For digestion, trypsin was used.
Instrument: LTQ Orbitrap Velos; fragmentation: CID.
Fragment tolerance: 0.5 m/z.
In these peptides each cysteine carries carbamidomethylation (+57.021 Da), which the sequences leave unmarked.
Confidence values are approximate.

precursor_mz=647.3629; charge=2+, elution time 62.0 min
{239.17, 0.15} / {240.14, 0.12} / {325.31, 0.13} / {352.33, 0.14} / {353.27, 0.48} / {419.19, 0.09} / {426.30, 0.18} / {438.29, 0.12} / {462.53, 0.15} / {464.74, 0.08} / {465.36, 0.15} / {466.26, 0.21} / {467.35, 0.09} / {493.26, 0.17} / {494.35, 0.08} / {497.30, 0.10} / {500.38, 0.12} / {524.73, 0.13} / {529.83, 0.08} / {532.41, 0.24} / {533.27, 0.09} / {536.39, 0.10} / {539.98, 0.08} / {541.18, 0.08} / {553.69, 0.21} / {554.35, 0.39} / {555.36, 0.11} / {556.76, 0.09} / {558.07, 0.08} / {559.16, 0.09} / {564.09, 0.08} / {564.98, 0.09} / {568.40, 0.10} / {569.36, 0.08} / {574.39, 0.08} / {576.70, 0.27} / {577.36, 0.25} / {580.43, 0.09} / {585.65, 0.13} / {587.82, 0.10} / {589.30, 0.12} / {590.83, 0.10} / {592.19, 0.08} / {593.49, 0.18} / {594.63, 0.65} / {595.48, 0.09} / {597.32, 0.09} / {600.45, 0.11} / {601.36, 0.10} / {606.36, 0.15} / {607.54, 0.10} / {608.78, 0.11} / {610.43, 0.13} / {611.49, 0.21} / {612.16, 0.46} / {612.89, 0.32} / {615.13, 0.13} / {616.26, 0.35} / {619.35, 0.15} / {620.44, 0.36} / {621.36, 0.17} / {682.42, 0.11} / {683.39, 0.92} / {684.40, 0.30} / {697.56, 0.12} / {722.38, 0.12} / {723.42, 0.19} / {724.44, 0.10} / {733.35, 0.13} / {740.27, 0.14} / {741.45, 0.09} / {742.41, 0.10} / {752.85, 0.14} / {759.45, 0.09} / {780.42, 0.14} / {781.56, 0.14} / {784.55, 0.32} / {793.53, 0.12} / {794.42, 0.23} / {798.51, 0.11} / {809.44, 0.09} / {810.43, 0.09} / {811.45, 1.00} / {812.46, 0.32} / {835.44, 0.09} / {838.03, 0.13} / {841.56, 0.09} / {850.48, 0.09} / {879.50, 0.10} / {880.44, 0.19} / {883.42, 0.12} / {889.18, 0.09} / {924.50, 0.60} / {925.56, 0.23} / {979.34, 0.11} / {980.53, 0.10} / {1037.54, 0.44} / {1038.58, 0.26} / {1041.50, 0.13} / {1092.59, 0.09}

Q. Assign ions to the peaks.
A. 426.30 y3, 554.35 y4, 683.39 y5, 811.45 y6, 924.50 y7, 1037.54 y8, 794.42 y6-17, 239.17 b2-18, 353.27 b3-17, 465.36 b4-18, 466.26 b4-17, 722.38 b6-18, 723.42 b6-17, 850.48 b7-18, 1092.59 b9-17, 467.35 b4-17 13C, 555.36 y4 13C, 684.40 y5 13C, 724.44 b6-17 13C, 812.46 y6 13C, 925.56 y7 13C, 1038.58 y8 13C

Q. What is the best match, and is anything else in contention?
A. QQLLQEQQLR[Label:13C(6)15N(4)]
Assignment confidence: confident

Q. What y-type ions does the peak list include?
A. y3, y4, y5, y6, y7 and y8.